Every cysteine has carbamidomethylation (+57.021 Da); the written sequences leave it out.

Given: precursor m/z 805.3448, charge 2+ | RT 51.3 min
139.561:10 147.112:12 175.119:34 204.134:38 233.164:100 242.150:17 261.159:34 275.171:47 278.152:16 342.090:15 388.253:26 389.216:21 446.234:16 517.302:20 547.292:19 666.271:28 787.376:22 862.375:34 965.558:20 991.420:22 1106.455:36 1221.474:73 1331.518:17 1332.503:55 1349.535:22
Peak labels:
147.112	y1
204.134	y2
275.171	y3
388.253	y4
517.302	y5
862.375	y8
991.420	y9
1106.455	y10
1221.474	y11
1349.535	y12
261.159	b2
389.216	b3
1331.518	y12-H2O
1332.503	y12-NH3
666.271	y12-H2O(2+)
233.164	a2
242.150	internal-LQ
ID: FLQDDEDDDELAGK
Conf.: near certain
Formula: C67H100N16O30 | Precursor mass error: -2.5 ppm | Bond coverage: 10 of 13 | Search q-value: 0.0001 | Species: Homo sapiens | Observed mass: 1608.675 Da | Order taken from the database: F1-L2

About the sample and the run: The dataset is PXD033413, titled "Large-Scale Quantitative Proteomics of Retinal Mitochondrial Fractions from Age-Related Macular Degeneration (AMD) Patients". The sample was sourced from Homo sapiens. The sample: material: retinal pigment epithelium, organelle-enriched fraction; clinical group: no AMD (Minnesota Grading System stage 1). Digestion of the proteins employed trypsin. Mass spectrometer: Orbitrap Fusion Lumos.